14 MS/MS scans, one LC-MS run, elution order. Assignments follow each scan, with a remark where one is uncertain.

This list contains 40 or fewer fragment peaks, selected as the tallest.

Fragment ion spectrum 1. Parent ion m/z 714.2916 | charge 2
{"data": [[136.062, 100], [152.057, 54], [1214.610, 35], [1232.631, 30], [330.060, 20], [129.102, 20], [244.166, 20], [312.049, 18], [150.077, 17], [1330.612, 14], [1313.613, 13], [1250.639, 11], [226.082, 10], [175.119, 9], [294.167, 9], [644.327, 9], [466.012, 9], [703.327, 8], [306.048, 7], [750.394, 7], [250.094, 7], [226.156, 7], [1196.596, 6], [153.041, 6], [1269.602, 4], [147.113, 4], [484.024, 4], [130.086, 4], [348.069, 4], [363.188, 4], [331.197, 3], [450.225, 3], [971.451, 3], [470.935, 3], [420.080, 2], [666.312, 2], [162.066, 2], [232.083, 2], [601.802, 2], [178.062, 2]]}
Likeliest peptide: RHS[+79.9663]SPSS[+79.9663]PTSPK 25% / RHSS[+79.9663]PSS[+79.9663]PTSPK 15% / RHS[+79.9663]SPSSPT[+79.9663]SPK 10% / RHS[+79.9663]SPS[+79.9663]SPTSPK 5% / something unlisted 45%
The peaks do not settle the modification site.
Identified fragments (first sequence):
147.113,y1
244.166,y2
331.197,y3
294.167,b2
129.102,y1-H2O
130.086,y1-NH3
226.156,y2-H2O
363.188,b3-H3PO4
450.225,b4-H3PO4

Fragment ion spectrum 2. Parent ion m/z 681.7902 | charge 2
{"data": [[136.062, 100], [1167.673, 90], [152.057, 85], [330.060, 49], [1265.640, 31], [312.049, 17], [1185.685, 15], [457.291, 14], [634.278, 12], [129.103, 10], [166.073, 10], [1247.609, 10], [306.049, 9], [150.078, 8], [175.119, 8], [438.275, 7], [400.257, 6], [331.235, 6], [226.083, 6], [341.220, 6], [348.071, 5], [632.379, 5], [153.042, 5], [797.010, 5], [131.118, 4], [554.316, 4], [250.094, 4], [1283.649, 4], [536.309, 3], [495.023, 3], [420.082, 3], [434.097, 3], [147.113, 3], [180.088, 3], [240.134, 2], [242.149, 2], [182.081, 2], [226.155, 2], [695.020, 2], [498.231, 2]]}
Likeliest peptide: no confident match

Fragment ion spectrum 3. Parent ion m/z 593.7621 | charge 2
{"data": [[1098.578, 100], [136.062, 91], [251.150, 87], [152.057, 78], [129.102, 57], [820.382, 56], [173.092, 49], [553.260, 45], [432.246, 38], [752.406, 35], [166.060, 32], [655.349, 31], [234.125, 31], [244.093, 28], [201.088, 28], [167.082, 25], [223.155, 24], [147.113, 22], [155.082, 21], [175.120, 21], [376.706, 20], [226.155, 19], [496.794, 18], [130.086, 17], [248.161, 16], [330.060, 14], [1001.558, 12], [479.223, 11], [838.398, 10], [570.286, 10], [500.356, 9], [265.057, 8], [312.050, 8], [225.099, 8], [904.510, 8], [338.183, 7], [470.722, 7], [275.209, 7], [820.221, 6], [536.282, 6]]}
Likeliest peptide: LHSYSS[+79.9663]PSTK 35% / LHSYS[+79.9663]SPSTK 30% / LHSY[+79.9663]SSPSTK 10% / LHS[+79.9663]YSSPSTK 10% / something unlisted 15%
The peaks do not settle the modification site.
From protein: RNA-binding protein 15 (Rbm15, Q0VBL3) | Species: Mus musculus
Identified fragments (first sequence):
147.113,y1
248.161,y2
432.246,y4
251.150,b2
338.183,b3
129.102,y1-H2O
130.086,y1-NH3
838.398,y8-H3PO4
223.155,a2

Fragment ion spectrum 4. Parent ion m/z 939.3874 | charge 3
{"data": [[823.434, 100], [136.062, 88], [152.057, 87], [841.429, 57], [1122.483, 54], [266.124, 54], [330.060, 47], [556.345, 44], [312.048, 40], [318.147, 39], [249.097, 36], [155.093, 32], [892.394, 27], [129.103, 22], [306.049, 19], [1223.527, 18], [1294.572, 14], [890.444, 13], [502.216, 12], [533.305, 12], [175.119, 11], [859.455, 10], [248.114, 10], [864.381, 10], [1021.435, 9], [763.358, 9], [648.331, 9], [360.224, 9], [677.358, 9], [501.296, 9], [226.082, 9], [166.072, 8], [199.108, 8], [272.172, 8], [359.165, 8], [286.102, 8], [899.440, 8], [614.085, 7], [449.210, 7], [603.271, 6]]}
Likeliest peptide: HQPTPTSDTSSESS[+79.9663]ATTEEDDEKTR 20% / HQPTPTSDTSS[+79.9663]ESSATTEEDDEKTR 20% / HQPTPTSDTSSES[+79.9663]SATTEEDDEKTR 15% / HQPTPTSDTS[+79.9663]SESSATTEEDDEKTR 10% / something unlisted 35%
The peaks do not settle the modification site.
Identified fragments (first sequence):
175.119,y1
533.305,y4
648.331,y5
763.358,y6
892.394,y7
1021.435,y8
1122.483,y9
1223.527,y10
1294.572,y11
266.124,b2
864.381,b8
502.216,y8-H2O++
603.271,y10-H2O++
248.114,b2-H2O
249.097,b2-NH3

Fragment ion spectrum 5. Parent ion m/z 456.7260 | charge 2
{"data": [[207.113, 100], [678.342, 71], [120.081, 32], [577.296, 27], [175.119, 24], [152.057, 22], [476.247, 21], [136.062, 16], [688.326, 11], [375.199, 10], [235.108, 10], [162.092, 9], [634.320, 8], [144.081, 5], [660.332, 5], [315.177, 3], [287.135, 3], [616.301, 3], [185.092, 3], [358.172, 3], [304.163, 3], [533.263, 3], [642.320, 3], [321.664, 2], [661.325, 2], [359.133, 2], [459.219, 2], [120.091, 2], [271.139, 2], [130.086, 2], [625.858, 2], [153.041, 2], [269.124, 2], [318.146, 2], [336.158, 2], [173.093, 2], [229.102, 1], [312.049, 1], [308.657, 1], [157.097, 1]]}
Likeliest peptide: YATSVSER 75% / something unlisted 25%
Identified fragments:
175.119,y1
304.163,y2
577.296,y5
678.342,y6
235.108,b2
336.158,b3
287.135,y2-NH3
660.332,y6-H2O
318.146,b3-H2O
207.113,a2
173.093,internal AT

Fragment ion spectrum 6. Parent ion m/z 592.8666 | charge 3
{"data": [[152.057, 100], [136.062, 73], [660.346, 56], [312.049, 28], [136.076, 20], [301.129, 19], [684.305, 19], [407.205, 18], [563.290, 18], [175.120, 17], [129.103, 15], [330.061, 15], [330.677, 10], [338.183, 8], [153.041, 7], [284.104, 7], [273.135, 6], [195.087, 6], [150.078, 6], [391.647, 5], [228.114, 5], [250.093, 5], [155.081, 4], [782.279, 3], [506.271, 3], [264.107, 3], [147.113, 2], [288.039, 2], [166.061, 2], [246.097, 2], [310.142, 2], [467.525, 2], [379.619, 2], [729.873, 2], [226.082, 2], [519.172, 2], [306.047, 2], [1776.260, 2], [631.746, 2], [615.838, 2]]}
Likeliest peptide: no peptide assigned

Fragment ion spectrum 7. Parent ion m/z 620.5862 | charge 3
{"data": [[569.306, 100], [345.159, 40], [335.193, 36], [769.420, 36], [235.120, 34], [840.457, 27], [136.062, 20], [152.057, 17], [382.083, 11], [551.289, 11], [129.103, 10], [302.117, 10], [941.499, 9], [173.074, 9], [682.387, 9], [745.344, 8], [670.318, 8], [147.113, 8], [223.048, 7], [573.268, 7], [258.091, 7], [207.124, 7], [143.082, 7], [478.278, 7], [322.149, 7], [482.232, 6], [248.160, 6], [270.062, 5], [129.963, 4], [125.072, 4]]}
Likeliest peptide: unknown

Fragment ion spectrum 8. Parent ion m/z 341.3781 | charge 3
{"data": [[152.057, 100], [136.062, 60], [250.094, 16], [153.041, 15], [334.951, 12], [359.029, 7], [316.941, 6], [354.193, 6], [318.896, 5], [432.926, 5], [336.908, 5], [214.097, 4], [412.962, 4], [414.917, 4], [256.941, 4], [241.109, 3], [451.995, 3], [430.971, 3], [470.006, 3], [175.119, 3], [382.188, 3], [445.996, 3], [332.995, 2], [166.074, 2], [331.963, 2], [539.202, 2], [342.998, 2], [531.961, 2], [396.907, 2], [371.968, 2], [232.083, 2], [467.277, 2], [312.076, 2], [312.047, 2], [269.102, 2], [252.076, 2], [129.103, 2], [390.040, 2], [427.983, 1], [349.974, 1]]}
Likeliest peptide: unidentified

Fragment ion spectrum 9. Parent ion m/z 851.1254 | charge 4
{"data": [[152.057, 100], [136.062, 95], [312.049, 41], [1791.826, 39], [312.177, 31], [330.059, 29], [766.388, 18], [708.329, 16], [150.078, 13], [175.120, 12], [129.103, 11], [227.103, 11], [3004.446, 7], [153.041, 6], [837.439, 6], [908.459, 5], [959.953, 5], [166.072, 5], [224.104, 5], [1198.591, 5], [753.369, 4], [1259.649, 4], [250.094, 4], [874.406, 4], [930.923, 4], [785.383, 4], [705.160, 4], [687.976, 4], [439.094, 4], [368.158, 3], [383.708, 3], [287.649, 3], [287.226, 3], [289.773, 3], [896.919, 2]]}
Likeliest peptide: KGSFNPGDASGPEAAGS[+79.9663]PPEEGGTSEAAPNKDHR 55% / something unlisted 45%
Identified fragments:
175.120,y1
312.177,y2
766.388,y6
383.708,y6++
837.439,y7
908.459,y8
1791.826,y17
874.406,b9
930.923,y18-H3PO4++

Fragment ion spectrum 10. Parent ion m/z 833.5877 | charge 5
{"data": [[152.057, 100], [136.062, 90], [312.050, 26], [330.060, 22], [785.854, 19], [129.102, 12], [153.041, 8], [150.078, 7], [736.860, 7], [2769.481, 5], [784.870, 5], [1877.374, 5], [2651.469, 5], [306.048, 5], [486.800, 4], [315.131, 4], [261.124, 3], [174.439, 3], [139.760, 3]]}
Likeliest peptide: unidentified

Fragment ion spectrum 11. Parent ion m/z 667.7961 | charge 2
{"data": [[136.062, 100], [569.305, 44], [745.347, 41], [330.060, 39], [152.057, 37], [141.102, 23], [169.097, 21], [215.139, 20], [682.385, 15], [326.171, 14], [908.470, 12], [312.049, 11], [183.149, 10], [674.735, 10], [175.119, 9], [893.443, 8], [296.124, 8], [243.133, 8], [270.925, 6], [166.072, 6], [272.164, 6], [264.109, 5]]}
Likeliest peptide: MQS[+79.9663]PELPAPER 85% / something unlisted 15%
Monoisotopic mass: 1333.5738 Da | From protein: Protein scribble homolog (Scrib, Q80U72) | Species: Mus musculus
Identified fragments:
175.119,y1
569.305,y5
682.385,y6
908.470,y8

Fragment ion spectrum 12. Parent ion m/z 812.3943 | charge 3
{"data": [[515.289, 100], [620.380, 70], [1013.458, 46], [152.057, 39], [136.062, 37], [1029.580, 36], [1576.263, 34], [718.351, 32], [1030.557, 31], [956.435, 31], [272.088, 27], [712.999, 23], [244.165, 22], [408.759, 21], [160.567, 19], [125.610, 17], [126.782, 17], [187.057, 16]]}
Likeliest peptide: DSSLGPGRGEGPPTPPSQPPLS[+79.9663]PK 60% / something unlisted 40%
Identified fragments:
244.165,y2
718.351,y6
956.435,b10
1013.458,b11
620.380,y6-H3PO4
1029.580,y10-H3PO4
515.289,y10-H3PO4++
272.088,b3-H2O

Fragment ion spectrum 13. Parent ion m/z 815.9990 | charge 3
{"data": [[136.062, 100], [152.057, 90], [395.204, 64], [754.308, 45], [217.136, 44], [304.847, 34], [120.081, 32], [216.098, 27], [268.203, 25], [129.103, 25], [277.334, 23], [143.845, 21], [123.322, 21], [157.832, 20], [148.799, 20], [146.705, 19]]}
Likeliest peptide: KVVDYSQFQES[+79.9663]DDADEDYGR 35% / KVVDYS[+79.9663]QFQESDDADEDYGR 15% / KVVDY[+79.9663]SQFQESDDADEDYGR 5% / something unlisted 45%
The peaks do not settle the modification site.
Identified fragments (first sequence):
395.204,y3
754.308,y6
120.081,imm(F)

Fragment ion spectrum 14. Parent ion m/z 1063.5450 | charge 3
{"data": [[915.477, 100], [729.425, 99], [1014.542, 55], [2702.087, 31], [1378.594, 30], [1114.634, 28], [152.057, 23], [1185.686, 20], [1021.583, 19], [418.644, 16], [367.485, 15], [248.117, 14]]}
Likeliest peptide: ILTVEDHYYEGGIGEAVSAAVVGEPGVTVTR 60% / something unlisted 40%
Identified fragments:
729.425,y7
915.477,y9
1014.542,y10

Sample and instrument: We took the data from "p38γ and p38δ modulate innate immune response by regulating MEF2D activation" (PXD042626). Taxonomy: Mus musculus. Peritoneal macrophage lysate (0.5 mg) reduced with TCEP, alkylated with chloroacetamide, trypsin digested; TiO2 phosphopeptide enrichment, HLB desalting; nano reversed-phase LC 240-min gradient, Q Exactive, top-12 data-dependent HCD; PEAKS search. Cleavage enzyme: trypsin. The mass spectrometer was Q Exactive HF.